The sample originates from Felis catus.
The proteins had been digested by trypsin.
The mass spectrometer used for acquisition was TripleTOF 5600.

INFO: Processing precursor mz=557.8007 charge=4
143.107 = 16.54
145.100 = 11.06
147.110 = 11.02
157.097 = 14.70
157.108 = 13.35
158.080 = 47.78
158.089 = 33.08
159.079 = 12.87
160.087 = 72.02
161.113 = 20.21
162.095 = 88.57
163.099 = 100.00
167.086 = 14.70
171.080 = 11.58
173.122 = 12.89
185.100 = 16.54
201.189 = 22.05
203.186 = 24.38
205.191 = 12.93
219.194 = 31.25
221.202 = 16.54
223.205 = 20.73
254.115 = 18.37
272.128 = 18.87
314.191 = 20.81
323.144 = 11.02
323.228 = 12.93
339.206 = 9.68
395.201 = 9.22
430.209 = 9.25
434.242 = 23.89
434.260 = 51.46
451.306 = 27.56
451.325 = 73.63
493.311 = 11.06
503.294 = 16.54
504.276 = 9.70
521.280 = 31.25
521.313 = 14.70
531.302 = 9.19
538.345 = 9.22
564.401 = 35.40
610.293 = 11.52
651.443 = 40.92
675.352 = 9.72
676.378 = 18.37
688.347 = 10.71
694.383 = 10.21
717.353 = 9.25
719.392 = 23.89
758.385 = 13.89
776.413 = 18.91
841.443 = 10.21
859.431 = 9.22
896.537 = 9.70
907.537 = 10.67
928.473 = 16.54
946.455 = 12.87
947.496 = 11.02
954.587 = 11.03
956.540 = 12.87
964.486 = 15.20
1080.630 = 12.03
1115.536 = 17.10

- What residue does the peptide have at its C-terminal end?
  Lysine (K)

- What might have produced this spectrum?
  (itraq8)-ESPGTTSPSPSSSASLK(itraq8)
Assignment confidence: very strong

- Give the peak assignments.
  451.33 [y1] | 564.40 [y2] | 651.44 [y3] | 896.54 [y6] | 1080.63 [y8] | 676.38 [y11^2] | 434.26 [b1] | 521.28 [b2] | 675.35 [b4] | 776.41 [b5] | 964.49 [b7] | 758.39 [b5-H2O] | 859.43 [b6-H2O] | 254.12 [internal SPS-H2O] | 272.13 [internal SPS]